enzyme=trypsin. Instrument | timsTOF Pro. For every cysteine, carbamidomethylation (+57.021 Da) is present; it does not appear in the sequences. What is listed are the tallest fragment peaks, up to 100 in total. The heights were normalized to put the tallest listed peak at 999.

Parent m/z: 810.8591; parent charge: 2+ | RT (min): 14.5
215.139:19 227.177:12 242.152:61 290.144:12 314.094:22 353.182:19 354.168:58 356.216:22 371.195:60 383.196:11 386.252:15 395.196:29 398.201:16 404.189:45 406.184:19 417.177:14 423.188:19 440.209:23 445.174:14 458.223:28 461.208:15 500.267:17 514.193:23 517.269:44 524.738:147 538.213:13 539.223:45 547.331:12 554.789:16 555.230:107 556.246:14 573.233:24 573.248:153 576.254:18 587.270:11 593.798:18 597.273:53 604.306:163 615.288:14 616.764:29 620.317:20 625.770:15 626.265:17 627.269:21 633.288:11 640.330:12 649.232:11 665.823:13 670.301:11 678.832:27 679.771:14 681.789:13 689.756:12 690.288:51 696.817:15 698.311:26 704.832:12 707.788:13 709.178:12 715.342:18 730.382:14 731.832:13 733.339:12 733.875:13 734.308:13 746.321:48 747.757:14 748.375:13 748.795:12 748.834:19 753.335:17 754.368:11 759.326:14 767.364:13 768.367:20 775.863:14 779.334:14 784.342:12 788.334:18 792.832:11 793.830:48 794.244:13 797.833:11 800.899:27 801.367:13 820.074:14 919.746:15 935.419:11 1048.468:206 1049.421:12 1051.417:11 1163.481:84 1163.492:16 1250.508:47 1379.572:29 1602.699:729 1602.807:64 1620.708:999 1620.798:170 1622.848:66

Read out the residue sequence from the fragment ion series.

For precursor m/z 810.8591 and charge 2+: neutral mass 1619.704 Da.

y fragments, read from the C-terminus, starting with one water and one proton (19.018):
y2 290.144: +271.126 = a gap (could be D + R, in either order)
y3 404.189: +114.045 = N
y4 517.269: +113.080 = L/I
y5 604.306: +87.037 = S
y6 733.339: +129.033 = E
y8 1048.468: +315.129 = a gap (could be E + W, in either order)
y9 1163.492: +115.024 = D
y10 1250.508: +87.016 = S
Mass difference, last y ion to MH+: 370.20 = a stretch that the mass alone does not identify

b ladder as read from the N-terminus, with a proton (1.007) as the base:
b2 242.152: +241.145 = a gap (could be L/I + Q, in either order)
b3 371.195: +129.043 = E
b4 458.223: +87.028 = S
b5 573.248: +115.025 = D
b6 670.301: +97.053 = P

The complement of y 733.339 lies 218.08 from b 670.301: a gap (could be A + M(+15.99), or M + S, in either order)

Result: (241.145 Da)ESDP(218.08 Da)ESLN(271.126 Da), incomplete where a mass is shown. Read L as L or I.

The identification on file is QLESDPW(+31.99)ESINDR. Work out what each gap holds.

QL weighs 241.143, for the gap of 241.145.
W(+31.99) weighs 218.069, for the gap of 218.08.
DR weighs 271.128, for the gap of 271.126.
Calculated mass 1619.706 Da; observed 1619.704 Da.

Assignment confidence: high
Fragment assignments: 290.144 y2 | 404.189 y3 | 517.269 y4 | 604.306 y5 | 733.339 y6 | 1048.468 y8 | 524.738 y8++ | 1163.492 y9 | 1250.508 y10 | 625.770 y10++ | 1379.572 y11 | 690.288 y11++ | 242.152 b2 | 371.195 b3 | 458.223 b4 | 573.248 b5 | 670.301 b6 | 587.270 y5-NH3 | 715.342 y6-H2O | 616.764 y10-H2O++ | 681.789 y11-NH3++ | 353.182 b3-H2O | 354.168 b3-NH3 | 440.209 b4-H2O | 555.230 b5-H2O | 1620.708 p | 445.174 int PW(+31.99)E | 759.326 int PW(+31.99)ESIN